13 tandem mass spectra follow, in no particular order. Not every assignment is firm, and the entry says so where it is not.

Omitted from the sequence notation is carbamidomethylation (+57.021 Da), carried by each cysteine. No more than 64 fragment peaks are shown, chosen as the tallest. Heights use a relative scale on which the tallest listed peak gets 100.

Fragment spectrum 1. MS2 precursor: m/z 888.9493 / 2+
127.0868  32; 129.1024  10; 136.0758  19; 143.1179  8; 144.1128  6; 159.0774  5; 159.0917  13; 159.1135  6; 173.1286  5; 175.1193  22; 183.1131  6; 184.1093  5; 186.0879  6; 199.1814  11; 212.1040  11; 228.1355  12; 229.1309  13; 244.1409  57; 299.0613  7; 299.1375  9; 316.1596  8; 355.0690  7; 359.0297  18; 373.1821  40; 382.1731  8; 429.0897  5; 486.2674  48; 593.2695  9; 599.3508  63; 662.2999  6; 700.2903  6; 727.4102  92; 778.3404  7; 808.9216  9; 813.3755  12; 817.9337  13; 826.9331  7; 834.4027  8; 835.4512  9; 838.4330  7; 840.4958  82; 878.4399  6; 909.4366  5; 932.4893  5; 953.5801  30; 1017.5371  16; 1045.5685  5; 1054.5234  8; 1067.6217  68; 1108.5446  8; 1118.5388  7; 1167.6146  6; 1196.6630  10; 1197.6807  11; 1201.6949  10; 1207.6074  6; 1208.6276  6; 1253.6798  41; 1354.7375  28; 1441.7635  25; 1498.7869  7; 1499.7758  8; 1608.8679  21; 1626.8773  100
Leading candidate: unknown

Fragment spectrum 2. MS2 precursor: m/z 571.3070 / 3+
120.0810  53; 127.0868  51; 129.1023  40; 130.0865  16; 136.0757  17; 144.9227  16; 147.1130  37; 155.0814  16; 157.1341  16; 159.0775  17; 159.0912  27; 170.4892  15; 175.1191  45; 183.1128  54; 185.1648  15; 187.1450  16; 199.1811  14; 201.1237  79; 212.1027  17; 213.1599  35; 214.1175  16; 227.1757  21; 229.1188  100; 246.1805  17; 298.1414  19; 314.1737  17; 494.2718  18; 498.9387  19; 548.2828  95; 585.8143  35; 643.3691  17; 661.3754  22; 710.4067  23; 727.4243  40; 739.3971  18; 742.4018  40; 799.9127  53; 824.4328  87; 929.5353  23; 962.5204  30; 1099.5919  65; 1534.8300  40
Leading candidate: LDAELAHALM[Oxidation]SINAVK
Estimated probability: 90%
Other possibilities: -
Marked peaks:
  147.1130 y(1)+ +K
  246.1805 y(2)+ +V
  962.5204 y(9)+
  1099.5919 y(10)+ +H
  585.8143 y(11)++ +A
  742.4018 y(14)++ +AEL
  799.9127 y(15)++ +D
  229.1188 b(2)+ +LD
  129.1023 y(1)-H2O+
  130.0865 y(1)-NH3+
  1534.8300 y(15)-CH4SO+
  201.1237 a(2)+

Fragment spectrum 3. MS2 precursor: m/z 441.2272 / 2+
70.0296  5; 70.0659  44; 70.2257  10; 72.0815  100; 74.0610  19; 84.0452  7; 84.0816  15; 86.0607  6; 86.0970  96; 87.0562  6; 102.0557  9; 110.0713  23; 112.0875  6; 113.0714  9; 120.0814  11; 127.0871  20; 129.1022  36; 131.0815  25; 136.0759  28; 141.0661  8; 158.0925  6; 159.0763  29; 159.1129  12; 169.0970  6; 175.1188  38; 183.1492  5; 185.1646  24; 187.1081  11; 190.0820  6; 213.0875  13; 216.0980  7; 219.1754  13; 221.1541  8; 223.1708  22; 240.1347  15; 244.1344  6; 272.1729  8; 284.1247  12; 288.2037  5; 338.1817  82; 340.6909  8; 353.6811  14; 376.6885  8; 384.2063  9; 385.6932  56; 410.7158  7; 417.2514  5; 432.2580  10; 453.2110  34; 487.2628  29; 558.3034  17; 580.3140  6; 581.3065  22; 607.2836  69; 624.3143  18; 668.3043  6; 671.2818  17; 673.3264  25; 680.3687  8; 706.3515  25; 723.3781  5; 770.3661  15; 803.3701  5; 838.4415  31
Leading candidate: no peptide assigned

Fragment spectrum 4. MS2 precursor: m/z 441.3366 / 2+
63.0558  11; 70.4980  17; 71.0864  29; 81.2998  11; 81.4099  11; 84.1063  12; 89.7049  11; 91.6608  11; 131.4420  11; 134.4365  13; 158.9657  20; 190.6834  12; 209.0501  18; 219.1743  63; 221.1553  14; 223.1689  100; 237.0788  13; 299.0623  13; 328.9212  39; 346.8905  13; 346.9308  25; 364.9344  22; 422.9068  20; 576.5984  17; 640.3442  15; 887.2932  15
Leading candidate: no confident match

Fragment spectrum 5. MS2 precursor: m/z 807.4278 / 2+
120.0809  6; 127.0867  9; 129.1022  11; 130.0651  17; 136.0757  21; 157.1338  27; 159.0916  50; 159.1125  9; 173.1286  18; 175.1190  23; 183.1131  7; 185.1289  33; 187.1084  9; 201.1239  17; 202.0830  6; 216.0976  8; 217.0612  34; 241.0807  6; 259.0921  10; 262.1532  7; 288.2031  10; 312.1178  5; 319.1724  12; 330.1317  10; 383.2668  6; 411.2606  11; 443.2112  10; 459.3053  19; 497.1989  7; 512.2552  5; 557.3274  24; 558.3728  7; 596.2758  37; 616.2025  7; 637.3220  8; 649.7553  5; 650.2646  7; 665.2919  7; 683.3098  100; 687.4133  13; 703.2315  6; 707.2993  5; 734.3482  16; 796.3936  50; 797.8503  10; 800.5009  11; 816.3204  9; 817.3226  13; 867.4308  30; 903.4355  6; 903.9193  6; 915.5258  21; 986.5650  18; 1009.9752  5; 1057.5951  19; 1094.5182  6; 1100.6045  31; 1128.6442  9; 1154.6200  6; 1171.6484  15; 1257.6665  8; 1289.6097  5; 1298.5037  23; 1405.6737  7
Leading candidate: unidentified

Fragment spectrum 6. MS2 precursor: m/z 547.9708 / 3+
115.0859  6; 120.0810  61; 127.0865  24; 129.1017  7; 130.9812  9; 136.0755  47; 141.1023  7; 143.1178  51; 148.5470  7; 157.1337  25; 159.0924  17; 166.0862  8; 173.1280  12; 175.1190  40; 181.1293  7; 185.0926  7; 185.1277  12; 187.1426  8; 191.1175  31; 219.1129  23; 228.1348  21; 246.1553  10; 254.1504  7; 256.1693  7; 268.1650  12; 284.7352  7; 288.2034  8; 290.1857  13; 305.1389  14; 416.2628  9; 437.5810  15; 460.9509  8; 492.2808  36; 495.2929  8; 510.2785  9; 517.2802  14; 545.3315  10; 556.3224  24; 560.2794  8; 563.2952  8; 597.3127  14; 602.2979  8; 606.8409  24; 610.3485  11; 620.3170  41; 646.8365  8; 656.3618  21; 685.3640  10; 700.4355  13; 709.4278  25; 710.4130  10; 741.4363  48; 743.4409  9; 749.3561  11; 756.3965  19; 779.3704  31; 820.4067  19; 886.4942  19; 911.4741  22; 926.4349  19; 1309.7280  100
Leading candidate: VQLTPVALAEGM[Oxidation]AVAR
Estimated probability: 99%
Other possibilities: -
Marked peaks:
  175.1190 y(1)+ +R
  246.1553 y(2)+ +A
  416.2628 y(4)+ +AV
  563.2952 y(5)+ +M[Oxidation]
  620.3170 y(6)+ +G
  749.3561 y(7)+ +E
  820.4067 y(8)+ +A
  228.1348 b(2)+ +VQ
  709.4278 b(7)+
  556.3224 y(6)-CH4SO+
  685.3640 y(7)-CH4SO+
  756.3965 y(8)-CH4SO+

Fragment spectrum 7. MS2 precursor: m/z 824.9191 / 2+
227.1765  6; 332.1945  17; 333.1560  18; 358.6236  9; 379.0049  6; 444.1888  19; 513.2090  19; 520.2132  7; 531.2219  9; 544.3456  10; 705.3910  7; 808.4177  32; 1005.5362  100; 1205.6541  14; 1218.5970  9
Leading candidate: [Gln->pyro-Glu]-QFGQSIGEFQLVQGK
Estimated probability: 90%
Other possibilities: -
Marked peaks:
  332.1945 y(3)+ +QGK
  544.3456 y(5)+ +LV
  1005.5362 y(9)+
  1205.6541 y(11)+ +SI
  444.1888 b(4)+
  531.2219 b(5)+ +S
  1218.5970 b(11)+
  513.2090 b(5)-H2O+
  333.1560 FGQ internal

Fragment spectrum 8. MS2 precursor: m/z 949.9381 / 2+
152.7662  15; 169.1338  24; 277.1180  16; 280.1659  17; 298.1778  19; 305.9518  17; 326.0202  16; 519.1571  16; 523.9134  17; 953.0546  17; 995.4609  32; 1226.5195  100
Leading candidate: FEPVTVCASAGQYENAR
Estimated probability: 60%
Other possibilities: another sequence or form, 40%
Marked peaks:
  995.4609 y(9)+
  1226.5195 y(11)+ +CA
  277.1180 b(2)+ +FE
  280.1659 PVT-H2O internal
  298.1778 PVT internal

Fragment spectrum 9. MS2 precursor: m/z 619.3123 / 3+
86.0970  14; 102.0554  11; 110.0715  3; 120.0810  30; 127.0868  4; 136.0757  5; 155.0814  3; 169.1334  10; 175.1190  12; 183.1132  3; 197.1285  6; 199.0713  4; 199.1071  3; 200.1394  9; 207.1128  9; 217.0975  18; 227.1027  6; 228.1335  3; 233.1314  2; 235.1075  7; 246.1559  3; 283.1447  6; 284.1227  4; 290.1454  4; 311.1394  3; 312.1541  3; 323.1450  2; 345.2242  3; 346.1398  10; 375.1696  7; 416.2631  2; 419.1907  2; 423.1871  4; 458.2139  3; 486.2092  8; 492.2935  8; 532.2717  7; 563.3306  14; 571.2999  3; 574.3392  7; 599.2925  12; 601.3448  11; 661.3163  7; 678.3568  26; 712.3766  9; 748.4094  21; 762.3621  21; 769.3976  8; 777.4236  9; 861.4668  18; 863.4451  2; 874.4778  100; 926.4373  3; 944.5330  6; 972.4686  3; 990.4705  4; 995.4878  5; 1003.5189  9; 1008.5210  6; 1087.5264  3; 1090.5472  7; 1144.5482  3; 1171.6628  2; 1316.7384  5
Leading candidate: HGQYILGPEVTELEDR
Estimated probability: 99%
Other possibilities: -
Marked peaks:
  175.1190 y(1)+ +R
  290.1454 y(2)+ +D
  419.1907 y(3)+ +E
  532.2717 y(4)+ +L
  661.3163 y(5)+ +E
  762.3621 y(6)+ +T
  990.4705 y(8)+ +EV
  1087.5264 y(9)+ +P
  1144.5482 y(10)+ +G
  323.1450 b(3)+ +HGQ
  486.2092 b(4)+ +Y
  599.2925 b(5)+ +I
  712.3766 b(6)+ +L
  769.3976 b(7)+ +G
  995.4878 b(9)+ +PE
  972.4686 y(8)-H2O+
  458.2139 a(4)+
  571.2999 a(5)+
  284.1227 GPE internal
  86.0970 imm L/I
  102.0554 imm E
  110.0715 imm H
  136.0757 imm Y

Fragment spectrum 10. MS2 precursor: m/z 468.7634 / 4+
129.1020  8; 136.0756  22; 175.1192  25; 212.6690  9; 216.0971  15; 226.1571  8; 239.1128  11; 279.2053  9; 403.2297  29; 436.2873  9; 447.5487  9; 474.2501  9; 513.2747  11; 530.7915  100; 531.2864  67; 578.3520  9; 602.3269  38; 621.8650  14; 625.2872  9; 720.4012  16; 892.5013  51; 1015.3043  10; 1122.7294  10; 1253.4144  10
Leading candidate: THGLDTPKPLPLAQVER
Estimated probability: 99%
Other possibilities: -
Marked peaks:
  175.1192 y(1)+ +R
  403.2297 y(3)+ +VE
  531.2864 y(4)+ +Q
  602.3269 y(5)+ +A
  239.1128 b(2)+ +TH
  625.2872 b(6)+
  474.2501 b(9)++ +PKP
  530.7915 b(10)++ +L
  513.2747 y(4)-H2O+
  436.2873 PKPL internal

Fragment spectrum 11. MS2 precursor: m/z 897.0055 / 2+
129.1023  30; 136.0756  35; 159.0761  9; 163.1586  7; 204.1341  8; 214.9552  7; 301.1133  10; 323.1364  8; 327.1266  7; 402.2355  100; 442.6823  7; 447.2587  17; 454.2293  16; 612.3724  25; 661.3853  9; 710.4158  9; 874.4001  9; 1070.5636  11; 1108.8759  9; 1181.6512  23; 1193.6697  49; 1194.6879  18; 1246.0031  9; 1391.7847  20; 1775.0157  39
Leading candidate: EAGTLKPEELLPIPTGK
Estimated probability: 90%
Other possibilities: -
Marked peaks:
  204.1341 y(2)+ +GK
  402.2355 y(4)+ +PT
  612.3724 y(6)+ +PI
  1193.6697 y(11)+
  661.3853 y(12)++ +K
  1181.6512 b(11)+
  1391.7847 b(13)+ +PI
  129.1023 y(1)-H2O+
  454.2293 b(5)-H2O+
  159.0761 GT internal

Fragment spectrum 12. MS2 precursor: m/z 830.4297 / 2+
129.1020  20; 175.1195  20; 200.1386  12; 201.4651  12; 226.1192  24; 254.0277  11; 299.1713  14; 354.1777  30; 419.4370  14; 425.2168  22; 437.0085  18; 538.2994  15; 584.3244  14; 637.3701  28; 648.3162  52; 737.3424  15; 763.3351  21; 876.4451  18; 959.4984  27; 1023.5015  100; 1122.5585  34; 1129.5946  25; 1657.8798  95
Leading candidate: LPQQAVFLDSPM[Oxidation]AAR
Estimated probability: 90%
Other possibilities: -
Marked peaks:
  175.1195 y(1)+ +R
  648.3162 y(6)+
  763.3351 y(7)+ +D
  1023.5015 y(9)+ +FL
  1122.5585 y(10)+ +V
  538.2994 b(5)+
  637.3701 b(6)+ +V
  959.4984 y(9)-CH4SO+
  226.1192 PQ internal
  299.1713 QAV internal
  354.1777 PQQ internal
  425.2168 PQQA internal

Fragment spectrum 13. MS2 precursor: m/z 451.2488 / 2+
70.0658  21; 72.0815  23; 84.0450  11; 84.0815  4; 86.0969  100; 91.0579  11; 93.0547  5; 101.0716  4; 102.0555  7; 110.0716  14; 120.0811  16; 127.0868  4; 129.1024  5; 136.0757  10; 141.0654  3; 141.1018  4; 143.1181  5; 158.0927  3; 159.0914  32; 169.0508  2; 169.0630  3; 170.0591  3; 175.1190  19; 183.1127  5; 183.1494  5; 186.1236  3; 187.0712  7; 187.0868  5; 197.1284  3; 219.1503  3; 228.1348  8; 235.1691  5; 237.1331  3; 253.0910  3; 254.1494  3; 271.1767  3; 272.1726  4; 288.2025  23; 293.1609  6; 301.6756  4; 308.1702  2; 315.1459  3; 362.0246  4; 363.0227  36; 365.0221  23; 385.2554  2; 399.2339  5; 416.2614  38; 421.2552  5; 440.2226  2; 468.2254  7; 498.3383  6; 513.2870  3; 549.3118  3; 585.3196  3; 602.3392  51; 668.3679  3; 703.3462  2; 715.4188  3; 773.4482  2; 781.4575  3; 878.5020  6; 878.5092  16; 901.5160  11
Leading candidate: EGLWQLR
Estimated probability: 90%
Other possibilities: -
Marked peaks:
  175.1190 y(1)+ +R
  288.2025 y(2)+ +L
  416.2614 y(3)+ +Q
  602.3392 y(4)+ +W
  301.6756 y(4)++
  715.4188 y(5)+ +L
  187.0712 b(2)+ +EG
  158.0927 y(1)-NH3+
  271.1767 y(2)-NH3+
  399.2339 y(3)-NH3+
  585.3196 y(4)-NH3+
  293.1609 y(4)-NH3++
  169.0630 b(2)-H2O+
  468.2254 b(4)-H2O+
  102.0555 a(1)+
  315.1459 WQ internal
  84.0450 imm E-H2O
  86.0969 imm L/I
  101.0716 imm Q
  159.0914 imm W

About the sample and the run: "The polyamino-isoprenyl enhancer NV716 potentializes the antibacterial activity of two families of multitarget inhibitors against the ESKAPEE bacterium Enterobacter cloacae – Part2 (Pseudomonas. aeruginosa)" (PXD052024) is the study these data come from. Sample: Pseudomonas aeruginosa BWHPSA046. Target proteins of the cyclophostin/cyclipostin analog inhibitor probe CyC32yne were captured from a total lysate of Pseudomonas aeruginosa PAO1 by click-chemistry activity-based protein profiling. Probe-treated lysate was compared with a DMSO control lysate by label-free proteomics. Digestion of the proteins employed trypsin. The measurements were made on Q Exactive Plus. Fragments with a clear isotope pattern were recalculated as singly charged ions.